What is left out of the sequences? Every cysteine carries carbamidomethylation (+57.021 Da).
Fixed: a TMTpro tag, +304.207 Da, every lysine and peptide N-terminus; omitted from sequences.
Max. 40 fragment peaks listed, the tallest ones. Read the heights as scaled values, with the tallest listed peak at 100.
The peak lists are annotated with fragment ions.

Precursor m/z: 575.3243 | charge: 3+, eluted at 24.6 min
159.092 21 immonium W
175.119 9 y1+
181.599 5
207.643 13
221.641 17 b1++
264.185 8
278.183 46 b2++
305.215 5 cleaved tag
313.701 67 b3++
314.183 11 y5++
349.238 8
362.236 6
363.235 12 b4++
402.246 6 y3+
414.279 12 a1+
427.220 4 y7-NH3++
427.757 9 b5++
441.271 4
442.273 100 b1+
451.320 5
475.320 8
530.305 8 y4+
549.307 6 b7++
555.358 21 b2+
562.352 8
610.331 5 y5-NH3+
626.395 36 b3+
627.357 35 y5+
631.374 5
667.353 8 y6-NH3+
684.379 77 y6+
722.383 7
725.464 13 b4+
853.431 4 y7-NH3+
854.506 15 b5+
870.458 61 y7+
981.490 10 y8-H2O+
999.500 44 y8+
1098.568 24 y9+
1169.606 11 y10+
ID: HLAVEWGPQNIR
How sure: near certain, 99%
Mods: only the fixed ones
Formula: C72[13C]7H123N21[15N]2O20
Error: +1.2 ppm
Explained intensity: 90%
Cleavages seen: 10 of 11
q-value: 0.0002
Source protein: Peroxisomal 2,4-dienoyl-CoA reductase [(3E)-enoyl-CoA-producing] (Decr2, Q9WV68)
Position in protein: 191-202
Taxon: Mus musculus

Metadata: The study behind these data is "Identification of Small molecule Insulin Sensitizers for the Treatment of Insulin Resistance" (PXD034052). The sample material stems from Mus musculus. Conditions of this sample: multiplex: pooled TMTpro-16plex channels of mixed experimental conditions. The proteins underwent trypsin digestion. Acquisition details: instrument Orbitrap Eclipse, fragmentation HCD.